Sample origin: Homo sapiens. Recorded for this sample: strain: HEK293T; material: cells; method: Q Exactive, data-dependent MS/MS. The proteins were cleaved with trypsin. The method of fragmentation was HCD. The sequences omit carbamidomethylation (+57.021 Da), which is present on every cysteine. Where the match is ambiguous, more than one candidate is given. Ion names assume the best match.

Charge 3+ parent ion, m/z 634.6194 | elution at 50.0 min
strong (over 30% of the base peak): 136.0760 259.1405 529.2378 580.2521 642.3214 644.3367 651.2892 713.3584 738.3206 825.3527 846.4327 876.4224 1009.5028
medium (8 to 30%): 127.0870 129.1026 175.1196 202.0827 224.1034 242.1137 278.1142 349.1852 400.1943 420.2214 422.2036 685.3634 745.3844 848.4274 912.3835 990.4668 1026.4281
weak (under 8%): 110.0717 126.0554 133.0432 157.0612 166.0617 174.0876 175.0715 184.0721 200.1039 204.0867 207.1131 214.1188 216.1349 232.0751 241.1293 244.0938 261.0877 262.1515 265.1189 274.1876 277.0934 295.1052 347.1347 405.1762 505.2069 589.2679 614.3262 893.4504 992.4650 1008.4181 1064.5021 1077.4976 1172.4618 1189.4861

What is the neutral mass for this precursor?
1900.836 Da, i.e. (m/z − 1.00728) × 3.

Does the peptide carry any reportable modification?
No, none to report.

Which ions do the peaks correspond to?
175.1196,y1 +R
262.1515,y2 +S
349.1852,y3 +S
420.2214,y4 +A
580.2521,y5 +C
651.2892,y6 +A
738.3206,y7 +S
825.3527,y8 +S
912.3835,y9 +S
1026.4281,y10 +N
1189.4861,y11 +Y
400.1943,b4
529.2378,b5 +E
265.1189,b5²⁺
642.3214,b6 +L
713.3584,b7 +A
876.4224,b8 +Y
990.4668,b9 +N
1077.4976,b10 +S
1008.4181,y10-H2O
505.2069,y10-NH3²⁺
1172.4618,y11-NH3
614.3262,a6
685.3634,a7
848.4274,a8
157.0612,internal SS-H2O
174.0876,internal NS-CO
175.0715,internal SS
184.0721,internal NS-H2O
202.0827,internal NS
232.0751,internal AC
244.0938,internal AGD
278.1142,internal YN
133.0432,imm C(cam)
136.0760,imm Y

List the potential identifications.
#1 RAGDELAYNSSSACASSR 99%

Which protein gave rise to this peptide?
CDK2-associated and cullin domain-containing protein 1 (CACUL1, Q86Y37), residues 349 to 366.

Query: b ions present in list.
b4, b5, b6, b7, b8, b9 and b10.